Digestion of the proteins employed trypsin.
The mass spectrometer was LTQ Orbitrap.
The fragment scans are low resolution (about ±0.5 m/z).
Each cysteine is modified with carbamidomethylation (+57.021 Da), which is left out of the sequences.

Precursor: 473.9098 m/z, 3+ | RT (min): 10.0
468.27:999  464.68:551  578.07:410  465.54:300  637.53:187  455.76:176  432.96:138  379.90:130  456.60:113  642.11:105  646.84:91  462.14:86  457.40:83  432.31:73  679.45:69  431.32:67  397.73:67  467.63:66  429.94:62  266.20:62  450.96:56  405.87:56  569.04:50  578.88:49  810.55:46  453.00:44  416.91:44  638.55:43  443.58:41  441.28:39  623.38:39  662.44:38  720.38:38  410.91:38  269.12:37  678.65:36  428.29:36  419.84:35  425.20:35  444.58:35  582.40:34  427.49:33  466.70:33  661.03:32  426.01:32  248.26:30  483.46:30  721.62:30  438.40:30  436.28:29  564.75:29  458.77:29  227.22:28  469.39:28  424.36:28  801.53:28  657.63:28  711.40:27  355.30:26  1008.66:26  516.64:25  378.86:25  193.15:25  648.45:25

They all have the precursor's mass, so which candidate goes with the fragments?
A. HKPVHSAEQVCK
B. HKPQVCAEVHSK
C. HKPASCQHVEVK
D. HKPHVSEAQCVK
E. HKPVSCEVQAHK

Candidate E. The number of matched b and y ions is 9 for A, 6 for B, 4 for C, 7 for D and 13 for E.

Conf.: 0.99
Interpreted peaks:
y5: 582.40
y6: 711.40
y7^2: 436.28
y10^2: 578.07
y11^2: 642.11
b4: 462.14
b11^2: 637.53
b10^3 or y10-H2O^3: 379.90
p-H2O^3: 468.27